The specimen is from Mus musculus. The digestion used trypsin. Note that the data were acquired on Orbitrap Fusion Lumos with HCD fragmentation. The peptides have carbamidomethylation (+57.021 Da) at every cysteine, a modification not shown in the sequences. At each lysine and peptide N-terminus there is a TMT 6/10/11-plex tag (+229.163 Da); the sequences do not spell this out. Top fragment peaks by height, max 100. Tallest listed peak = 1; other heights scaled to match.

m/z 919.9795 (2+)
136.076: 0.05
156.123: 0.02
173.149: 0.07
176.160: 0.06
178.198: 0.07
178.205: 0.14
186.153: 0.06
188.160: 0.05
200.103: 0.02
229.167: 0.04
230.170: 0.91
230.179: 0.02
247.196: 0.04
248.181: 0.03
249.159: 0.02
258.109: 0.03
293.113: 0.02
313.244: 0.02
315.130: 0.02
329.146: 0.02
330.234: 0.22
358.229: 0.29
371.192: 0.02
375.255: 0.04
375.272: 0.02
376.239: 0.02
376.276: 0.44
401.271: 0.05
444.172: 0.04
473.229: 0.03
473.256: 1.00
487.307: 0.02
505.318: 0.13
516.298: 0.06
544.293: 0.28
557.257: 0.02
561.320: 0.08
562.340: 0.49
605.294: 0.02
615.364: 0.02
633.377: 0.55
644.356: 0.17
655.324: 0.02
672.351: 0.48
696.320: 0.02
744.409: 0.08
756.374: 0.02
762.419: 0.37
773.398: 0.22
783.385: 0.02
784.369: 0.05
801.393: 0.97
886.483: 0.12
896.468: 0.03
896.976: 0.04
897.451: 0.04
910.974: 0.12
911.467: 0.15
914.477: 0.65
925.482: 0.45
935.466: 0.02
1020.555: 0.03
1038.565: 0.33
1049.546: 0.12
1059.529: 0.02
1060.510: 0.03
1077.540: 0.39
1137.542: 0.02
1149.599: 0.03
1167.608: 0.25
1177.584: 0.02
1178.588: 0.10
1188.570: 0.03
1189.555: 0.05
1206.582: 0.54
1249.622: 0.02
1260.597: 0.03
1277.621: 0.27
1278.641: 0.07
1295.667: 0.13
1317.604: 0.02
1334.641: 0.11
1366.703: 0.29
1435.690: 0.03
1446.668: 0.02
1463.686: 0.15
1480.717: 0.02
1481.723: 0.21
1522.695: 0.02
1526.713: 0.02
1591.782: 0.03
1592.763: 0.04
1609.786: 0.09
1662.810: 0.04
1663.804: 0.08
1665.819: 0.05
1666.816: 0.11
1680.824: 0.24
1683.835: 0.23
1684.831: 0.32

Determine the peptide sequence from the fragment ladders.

Taking the precursor at m/z 919.9795 with its charge of 2+, we get a neutral mass of 1837.944 Da.

The y ladder begins at 19.018 (water plus a proton) and is read from the C-terminus:
y1 376.276: +357.258 = K(+229.16)
y2 505.318: +129.042 = E
y3 562.340: +57.022 = G
y4 633.377: +71.037 = A
y5 762.419: +129.042 = E
y6 925.482: +163.063 = Y
y7 1038.565: +113.083 = L/I
y8 1167.608: +129.043 = E
y9 1295.667: +128.059 = Q
y10 1366.703: +71.036 = A
y11 1481.723: +115.020 = D
Last y -> MH+ (whole peptide): 357.23 = Q with the terminal +229.16

b series, read from the N-terminus, starting from a proton (1.007):
b1 358.229: +357.222 = Q with the terminal +229.16
b2 473.256: +115.027 = D
b3 544.293: +71.037 = A
b4 672.351: +128.058 = Q
b5 801.393: +129.042 = E
b6 914.477: +113.084 = L/I
b7 1077.540: +163.063 = Y
b8 1206.582: +129.042 = E
b9 1277.621: +71.039 = A
b10 1334.641: +57.020 = G
b11 1463.686: +129.045 = E
(MH+ - H2O) less the final b ion: 357.26 = K(+229.16)

matched_peptide = QDAQELYEAGEK; calculated_mass = 1837.946 Da. The mass differences alone cannot distinguish L from I.

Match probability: 99%
What each peak is:
b2: 473.256
b5: 801.393
whole tag: 230.170
b6: 914.477
y4: 633.377
b8: 1206.582
y3: 562.340
b4: 672.351
y6: 925.482
y1: 376.276
b7: 1077.540
y5: 762.419
y7: 1038.565
y10: 1366.703
b1: 358.229
b3: 544.293
b9: 1277.621
y8: 1167.608
a5: 773.398
a1: 330.234
y11: 1481.723
a4: 644.356
b11: 1463.686
precursor-NH3++: 911.467
y2: 505.318
y9: 1295.667
a6: 886.483
a7: 1049.546
precursor-H2O++: 910.974
b10: 1334.641
a8: 1178.588
y5-H2O: 744.409
y9-NH3: 1278.641
a3: 516.298
imm(Y): 136.076
b8-NH3: 1189.555
b5-NH3: 784.369
internal DAQE: 444.172
b6-NH3: 897.451
a11: 1435.690
y8-H2O: 1149.599
b8-H2O: 1188.570
b7-NH3: 1060.510
internal QE: 258.109
y7-H2O: 1020.555
b6-H2O: 896.468
b9-NH3: 1260.597
internal AQE: 329.146
a9: 1249.622
internal DAQ: 315.130
internal QEL: 371.192
b5-H2O: 783.385
b7-H2O: 1059.529
internal AQ: 200.103
b11-NH3: 1446.668
internal YE: 293.113
y4-H2O: 615.364
y2-H2O: 487.307
b10-NH3: 1317.604
b4-NH3: 655.324